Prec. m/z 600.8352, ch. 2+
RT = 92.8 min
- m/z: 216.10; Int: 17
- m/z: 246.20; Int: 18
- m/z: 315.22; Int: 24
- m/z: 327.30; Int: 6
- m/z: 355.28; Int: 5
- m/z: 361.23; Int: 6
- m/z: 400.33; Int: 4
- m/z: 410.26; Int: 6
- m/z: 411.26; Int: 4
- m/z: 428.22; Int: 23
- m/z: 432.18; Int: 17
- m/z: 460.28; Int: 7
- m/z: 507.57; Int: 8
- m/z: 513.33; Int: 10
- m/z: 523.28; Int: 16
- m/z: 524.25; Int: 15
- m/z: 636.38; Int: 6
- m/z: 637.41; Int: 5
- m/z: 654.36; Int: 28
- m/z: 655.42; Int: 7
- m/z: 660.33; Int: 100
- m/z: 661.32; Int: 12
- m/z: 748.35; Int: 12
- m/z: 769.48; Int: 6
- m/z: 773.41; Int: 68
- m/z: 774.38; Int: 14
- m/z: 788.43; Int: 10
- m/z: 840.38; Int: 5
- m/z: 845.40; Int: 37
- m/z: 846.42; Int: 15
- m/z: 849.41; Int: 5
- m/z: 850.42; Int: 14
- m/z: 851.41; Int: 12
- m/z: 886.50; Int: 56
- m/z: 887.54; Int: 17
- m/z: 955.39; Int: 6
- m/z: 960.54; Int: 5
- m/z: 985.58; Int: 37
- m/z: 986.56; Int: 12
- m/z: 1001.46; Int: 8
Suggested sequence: SQVLLIDADAR (confidence 99%)
PTMs: none
Chemical formula: C51H89N15O18
Calculated mass: 1199.6510 Da
Matched intensity: 75%
Backbone bonds with an ion: 8 of 10
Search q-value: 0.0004
Source protein: Flp pilus assembly protein TadA (TadA, Q6MRH3)
Position in protein: 38-48
Protein's organism: Bdellovibrio bacteriovorus
Residues the ladder does not order: S1-Q2, A10-R11
Marked peaks: 216.10 -> b2; 246.20 -> y2; 315.22 -> b3; 361.23 -> y3; 400.33 -> a4; 410.26 -> b4-H2O; 428.22 -> b4; 432.18 -> y4; 513.33 -> a5; 523.28 -> b5-H2O; 636.38 -> b6-H2O; 654.36 -> b6; 655.42 -> b6 13C; 660.33 -> y6; 661.32 -> y6 13C; 769.48 -> b7; 773.41 -> y7; 774.38 -> y7 13C; 840.38 -> b8; 886.50 -> y8; 887.54 -> y8 13C; 955.39 -> b9; 985.58 -> y9; 986.56 -> y9 13C

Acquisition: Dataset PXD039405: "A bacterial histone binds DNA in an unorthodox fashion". Recorded for this sample: organism: Bdellovibrio bacteriovorus; material: cells; extract: sucrose gradient top fraction (soluble cytosolic proteins); method: LTQ Orbitrap Velos, CID, 120 min stepped gradient. Digestion of the proteins employed trypsin. Frag. method: CID. Expect fragment mass errors of up to 0.5 m/z.